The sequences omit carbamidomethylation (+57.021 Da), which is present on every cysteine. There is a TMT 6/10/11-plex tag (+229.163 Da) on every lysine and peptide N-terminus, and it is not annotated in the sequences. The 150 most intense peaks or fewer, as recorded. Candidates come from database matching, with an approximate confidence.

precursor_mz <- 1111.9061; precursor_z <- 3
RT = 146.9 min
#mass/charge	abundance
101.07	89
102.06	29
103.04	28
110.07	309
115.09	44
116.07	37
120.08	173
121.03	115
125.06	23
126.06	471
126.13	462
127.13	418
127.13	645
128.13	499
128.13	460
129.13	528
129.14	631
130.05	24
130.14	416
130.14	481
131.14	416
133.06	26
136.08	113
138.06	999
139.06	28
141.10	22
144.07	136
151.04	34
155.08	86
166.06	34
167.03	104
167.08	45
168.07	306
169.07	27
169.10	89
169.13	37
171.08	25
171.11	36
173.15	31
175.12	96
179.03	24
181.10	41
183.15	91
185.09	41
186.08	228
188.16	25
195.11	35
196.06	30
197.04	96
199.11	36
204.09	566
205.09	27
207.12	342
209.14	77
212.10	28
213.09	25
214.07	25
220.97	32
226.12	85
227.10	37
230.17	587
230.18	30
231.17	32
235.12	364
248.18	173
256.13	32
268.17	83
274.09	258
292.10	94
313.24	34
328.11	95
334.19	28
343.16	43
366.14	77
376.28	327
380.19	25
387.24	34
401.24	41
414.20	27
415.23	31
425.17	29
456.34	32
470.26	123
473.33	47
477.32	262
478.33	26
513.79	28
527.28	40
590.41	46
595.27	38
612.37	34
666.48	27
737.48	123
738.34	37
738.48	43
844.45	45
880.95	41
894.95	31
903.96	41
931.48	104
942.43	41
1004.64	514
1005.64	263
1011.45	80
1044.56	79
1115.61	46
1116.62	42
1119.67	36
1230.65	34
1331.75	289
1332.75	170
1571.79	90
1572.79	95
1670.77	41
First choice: GNS(ph)GLGFSIAGGIDNPHVPDDPGIFITK
Chance of being right: 0.99
Also possible: none found
Mods: phosphorylation on S3 | Chemical formula: C141[13C]8H232N35[15N]2O47P | Calculated mass: 3332.6848 Da | Intensity explained: 59% | Backbone bonds with an ion: 10 of 27 | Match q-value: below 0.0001 | Source protein: Disks large homolog 3 (Dlg3, P70175) | Species: Mus musculus | Neutral mass: 3332.696 Da
Ion assignments: 110.07 is immonium H | 120.08 is immonium F | 126.13 is tag reporter | 127.13 is tag reporter | 127.13 is tag reporter | 128.13 is tag reporter | 128.13 is tag reporter | 129.13 is tag reporter | 129.14 is tag reporter | 130.14 is tag reporter | 130.14 is tag reporter | 131.14 is tag reporter | 230.17 is intact tag | 231.17 is intact tag isotope | 268.17 is PGI internal | 328.11 is PDD internal | 334.19 is PHV internal | 343.16 is IDN internal | 376.28 is y1 | 401.24 is b2 | 415.23 is PGIF internal | 425.17 is PDDP internal | 470.26 is b3-H3PO4 | 477.32 is y2 | 478.33 is y2 isotope | 527.28 is b4-H3PO4 | 590.41 is y3 | 595.27 is PDDPGI internal | 737.48 is y4 | 738.34 is b5 | 738.48 is y4 isotope | 844.45 is b7-H3PO4 | 931.48 is b8-H3PO4 | 942.43 is b7 | 1004.64 is y7 | 1005.64 is y7 isotope | 1011.45 is b8-H2O | 1044.56 is b9-H3PO4 | 1115.61 is b10-H3PO4 | 1116.62 is b10-H3PO4 isotope | 1119.67 is y8 | 1331.75 is y10 | 1332.75 is y10 isotope | 1571.79 is b15-H3PO4 | 1572.79 is b15-H3PO4 isotope

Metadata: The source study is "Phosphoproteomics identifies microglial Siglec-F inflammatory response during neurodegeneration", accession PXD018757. The analysed material came from Mus musculus. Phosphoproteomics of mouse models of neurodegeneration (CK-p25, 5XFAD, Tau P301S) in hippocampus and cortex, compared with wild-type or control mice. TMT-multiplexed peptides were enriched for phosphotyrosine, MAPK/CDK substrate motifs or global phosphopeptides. Experimental condition: method: TMT labelled, phosphopeptide enrichment, LC-MS/MS. The protease used was trypsin. Fragmentation by HCD.